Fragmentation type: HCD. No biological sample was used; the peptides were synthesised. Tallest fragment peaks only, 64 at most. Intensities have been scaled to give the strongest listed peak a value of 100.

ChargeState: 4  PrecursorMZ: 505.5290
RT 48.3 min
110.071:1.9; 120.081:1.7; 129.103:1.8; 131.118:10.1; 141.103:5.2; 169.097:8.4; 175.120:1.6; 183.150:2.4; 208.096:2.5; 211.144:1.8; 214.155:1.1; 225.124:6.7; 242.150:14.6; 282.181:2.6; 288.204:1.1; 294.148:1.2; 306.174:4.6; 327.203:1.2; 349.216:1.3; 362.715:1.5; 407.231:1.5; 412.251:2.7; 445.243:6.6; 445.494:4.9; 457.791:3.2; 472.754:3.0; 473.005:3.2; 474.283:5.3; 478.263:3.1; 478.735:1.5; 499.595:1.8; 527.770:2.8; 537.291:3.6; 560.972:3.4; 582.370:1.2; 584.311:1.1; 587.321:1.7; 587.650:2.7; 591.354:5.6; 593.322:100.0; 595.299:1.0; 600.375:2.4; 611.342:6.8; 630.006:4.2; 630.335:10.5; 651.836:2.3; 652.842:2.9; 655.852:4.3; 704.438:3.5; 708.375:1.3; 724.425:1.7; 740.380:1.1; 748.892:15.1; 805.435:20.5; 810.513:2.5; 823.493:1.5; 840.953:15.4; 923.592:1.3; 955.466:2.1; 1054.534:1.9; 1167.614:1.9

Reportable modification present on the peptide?
No.

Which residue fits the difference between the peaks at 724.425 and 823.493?
The peaks are 99.068 apart, matching valine (V) with residue mass 99.068.

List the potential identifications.
IQPALWSREDVLHWLR
Probability correct: 0.99

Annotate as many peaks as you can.
immonium H 110.07, internal PA-CO 141.10, internal PA 169.10, y1 175.12, a2 214.16, b2-NH3 225.12, b2 242.15, internal PAL 282.18, y2 288.20, y4^2+ 306.17, y5^2+ 362.72, y6^2+ 412.25, y14^4+ 445.24, y14^4+ M+1 445.49, y3 474.28, y11^3+ 499.60, y12^3+ 537.29, y13^3+ 560.97, y14^3+ 593.32, y4 611.34, y10^2+ 655.85, y5 724.43, y11-NH3^2+ 740.38, y11^2+ 748.89, y12^2+ 805.44, y6 823.49, y13^2+ 840.95